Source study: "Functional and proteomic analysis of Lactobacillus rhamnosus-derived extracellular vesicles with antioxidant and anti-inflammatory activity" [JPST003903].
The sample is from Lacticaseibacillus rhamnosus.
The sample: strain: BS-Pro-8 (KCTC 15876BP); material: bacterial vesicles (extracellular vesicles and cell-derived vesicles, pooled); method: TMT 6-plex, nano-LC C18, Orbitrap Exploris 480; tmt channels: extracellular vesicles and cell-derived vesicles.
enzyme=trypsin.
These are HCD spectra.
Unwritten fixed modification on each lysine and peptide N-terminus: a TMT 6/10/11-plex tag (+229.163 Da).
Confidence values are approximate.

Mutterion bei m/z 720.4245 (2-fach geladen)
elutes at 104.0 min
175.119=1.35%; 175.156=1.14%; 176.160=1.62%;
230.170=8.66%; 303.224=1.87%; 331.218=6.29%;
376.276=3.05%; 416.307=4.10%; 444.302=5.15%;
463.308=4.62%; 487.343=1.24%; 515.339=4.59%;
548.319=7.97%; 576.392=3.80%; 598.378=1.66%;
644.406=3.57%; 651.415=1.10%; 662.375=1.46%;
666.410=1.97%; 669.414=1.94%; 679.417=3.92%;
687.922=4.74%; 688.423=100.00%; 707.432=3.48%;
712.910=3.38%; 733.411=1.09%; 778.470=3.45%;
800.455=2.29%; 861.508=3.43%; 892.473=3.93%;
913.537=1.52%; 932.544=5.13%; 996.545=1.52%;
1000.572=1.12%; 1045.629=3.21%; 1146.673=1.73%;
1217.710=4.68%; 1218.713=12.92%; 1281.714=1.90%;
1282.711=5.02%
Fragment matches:
376.276  y_1
463.308  y_2
576.392  y_3
707.432  y_4
778.470  y_5
996.545  y_7
331.218  b_1
444.302  b_2
515.339  b_3
662.375  b_4
733.411  b_5
861.508  y_6-CH4SO
932.544  y_7-CH4SO
1045.629  y_8-CH4SO
598.378  b_4-CH4SO
669.414  b_5-CH4SO
800.455  b_6-CH4SO
913.537  b_7-CH4SO
1000.572  b_8-CH4SO
303.224  a_1
416.307  a_2
487.343  a_3
688.423  prec-CH4SO^2
230.170  whole tag
Assignment: TIAM(+15.99)AMLSK, 0.99
Mods: oxidation on M4
Calculated mass: 1438.8293 Da
Share of listed intensity explained: 74%
Bonds covered: 8 of 8
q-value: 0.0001
Stretches of unproven order: none